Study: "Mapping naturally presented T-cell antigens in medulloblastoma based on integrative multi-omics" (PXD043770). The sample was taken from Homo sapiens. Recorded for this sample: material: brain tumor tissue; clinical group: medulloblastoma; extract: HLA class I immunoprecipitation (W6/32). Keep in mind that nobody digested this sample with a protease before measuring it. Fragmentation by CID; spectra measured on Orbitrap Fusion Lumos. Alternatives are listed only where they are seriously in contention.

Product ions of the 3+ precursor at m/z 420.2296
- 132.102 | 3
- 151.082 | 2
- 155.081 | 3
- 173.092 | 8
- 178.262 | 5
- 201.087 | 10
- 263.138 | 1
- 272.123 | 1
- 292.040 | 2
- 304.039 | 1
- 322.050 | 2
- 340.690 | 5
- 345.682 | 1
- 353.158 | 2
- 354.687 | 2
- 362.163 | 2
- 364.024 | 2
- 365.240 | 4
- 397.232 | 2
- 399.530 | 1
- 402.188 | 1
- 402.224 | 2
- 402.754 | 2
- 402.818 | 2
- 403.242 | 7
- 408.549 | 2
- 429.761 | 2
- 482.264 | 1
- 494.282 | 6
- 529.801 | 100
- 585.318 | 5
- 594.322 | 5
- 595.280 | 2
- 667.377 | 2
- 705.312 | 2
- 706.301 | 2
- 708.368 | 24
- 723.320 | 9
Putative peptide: AEAEELRARLT
Confidence: firm
PTMs: none | Chemical formula: C52H91N17O19 | Calculated monoisotopic mass: 1257.6677 Da | Precursor error: -0.6 ppm | Bonds covered: 5 of 10 | Source protein: Myosin-9 (MYH9, P35579) | Precursor neutral mass: 1257.667 Da
Matched peaks: 173.092 a2+, 201.087 b2+, 272.123 b3+, 365.240 y6++, 429.761 y7++, 494.282 y8++, 529.801 y9++, 585.318 y10-H2O++, 594.322 y10++